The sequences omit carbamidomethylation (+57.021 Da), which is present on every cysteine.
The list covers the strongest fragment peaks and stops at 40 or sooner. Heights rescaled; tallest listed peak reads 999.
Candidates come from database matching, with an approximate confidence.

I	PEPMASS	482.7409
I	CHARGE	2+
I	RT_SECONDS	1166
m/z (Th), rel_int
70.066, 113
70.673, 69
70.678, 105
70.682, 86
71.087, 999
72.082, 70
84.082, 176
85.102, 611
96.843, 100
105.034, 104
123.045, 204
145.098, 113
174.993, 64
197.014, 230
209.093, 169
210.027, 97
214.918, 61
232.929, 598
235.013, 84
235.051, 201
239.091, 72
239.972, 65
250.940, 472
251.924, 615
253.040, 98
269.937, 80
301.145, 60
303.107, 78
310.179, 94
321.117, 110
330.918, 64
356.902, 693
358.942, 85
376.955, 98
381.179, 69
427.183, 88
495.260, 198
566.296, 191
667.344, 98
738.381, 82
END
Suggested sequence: EPATAGQYK
Probability correct: 90%
Chemical formula: C42H65N11O15; Monoisotopic mass: 963.4662 Da; Precursor mass error: +1.1 ppm; Explained intensity: 16%; Bond coverage: 5 of 8; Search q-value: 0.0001
Interpreted peaks: 310.179 -> y2 | 495.260 -> y4 | 566.296 -> y5 | 667.344 -> y6 | 738.381 -> y7 | 209.093 -> b2-H2O | 381.179 -> b4-H2O | 70.066 -> imm P | 84.082 -> imm K-NH3

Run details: Protein digestion was performed with trypsin. The instrument was Q Exactive.